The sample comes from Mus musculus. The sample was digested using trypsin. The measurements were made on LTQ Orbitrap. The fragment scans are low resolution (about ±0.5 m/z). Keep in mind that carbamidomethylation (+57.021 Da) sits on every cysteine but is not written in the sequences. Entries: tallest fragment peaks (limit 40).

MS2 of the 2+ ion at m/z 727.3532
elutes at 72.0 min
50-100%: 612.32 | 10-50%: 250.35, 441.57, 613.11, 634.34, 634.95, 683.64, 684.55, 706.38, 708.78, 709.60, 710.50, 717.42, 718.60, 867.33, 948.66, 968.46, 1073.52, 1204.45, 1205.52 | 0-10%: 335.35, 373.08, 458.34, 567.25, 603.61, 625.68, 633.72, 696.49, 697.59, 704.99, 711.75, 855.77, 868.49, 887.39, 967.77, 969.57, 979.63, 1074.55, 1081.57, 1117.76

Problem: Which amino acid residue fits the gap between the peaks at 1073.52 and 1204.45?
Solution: With a residue mass of 131.04, methionine (M) matches the gap of 130.93.

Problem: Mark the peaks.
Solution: 250.35: y2 | 567.25: y4 | 867.33: y6 | 968.46: y7 | 1081.57: y8 | 634.34: y9(2+) | 373.08: b3 | 887.39: b7 | 1073.52: b8 | 1204.45: b9 | 706.38: b6-18 | 458.34: a4 | 718.60: precursor-18(2+) | 868.49: y6 iso1 | 969.57: y7 iso1 | 1074.55: b8 iso1 | 1205.52: b9 iso1

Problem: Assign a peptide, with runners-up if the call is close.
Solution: ADWLTHYWMPK[+6.0201]
Conf.: 0.99

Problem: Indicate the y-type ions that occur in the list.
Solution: y2, y4, y6, y7, y8 and y9.

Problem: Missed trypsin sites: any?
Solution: No site was missed.

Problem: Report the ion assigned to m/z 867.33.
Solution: The ion y6 gives the peak at m/z 867.33; it corresponds to the last 6 residues (HYWMPK), charge 1+.

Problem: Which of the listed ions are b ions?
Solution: b3, b7, b8 and b9.